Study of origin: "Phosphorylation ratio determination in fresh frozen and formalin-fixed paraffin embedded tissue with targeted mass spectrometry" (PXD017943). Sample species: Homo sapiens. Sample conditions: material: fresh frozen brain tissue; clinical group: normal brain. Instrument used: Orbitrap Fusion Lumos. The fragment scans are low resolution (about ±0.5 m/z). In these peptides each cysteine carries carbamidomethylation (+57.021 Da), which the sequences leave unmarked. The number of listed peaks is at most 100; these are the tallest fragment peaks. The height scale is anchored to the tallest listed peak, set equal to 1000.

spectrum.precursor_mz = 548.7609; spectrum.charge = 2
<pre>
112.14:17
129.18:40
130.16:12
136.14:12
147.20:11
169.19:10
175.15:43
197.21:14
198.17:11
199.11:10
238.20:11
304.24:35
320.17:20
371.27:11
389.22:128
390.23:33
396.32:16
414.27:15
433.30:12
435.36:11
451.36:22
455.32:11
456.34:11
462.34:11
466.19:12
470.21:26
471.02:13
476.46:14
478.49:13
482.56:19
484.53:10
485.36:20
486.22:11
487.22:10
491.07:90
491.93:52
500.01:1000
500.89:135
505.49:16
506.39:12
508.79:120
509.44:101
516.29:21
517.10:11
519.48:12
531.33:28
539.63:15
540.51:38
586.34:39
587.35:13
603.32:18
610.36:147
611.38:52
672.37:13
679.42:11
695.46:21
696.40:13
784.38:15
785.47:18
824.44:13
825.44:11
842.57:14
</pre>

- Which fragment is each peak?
  - y1 +R, 175.15
- y2 +E, 304.24
- b6-H2O, 509.44
- b8-H3PO4, 695.46
- b9-H3PO4, 824.44
- a2, 129.18
- parent-H3PO4²⁺, 500.01

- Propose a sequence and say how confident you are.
  * VGGNKAS[Phospho]VER | very strong

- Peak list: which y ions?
  y1 and y2.

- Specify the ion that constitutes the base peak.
  What appears at m/z 500.01 is parent-H3PO4²⁺, namely the whole peptide after loss of phosphoric acid.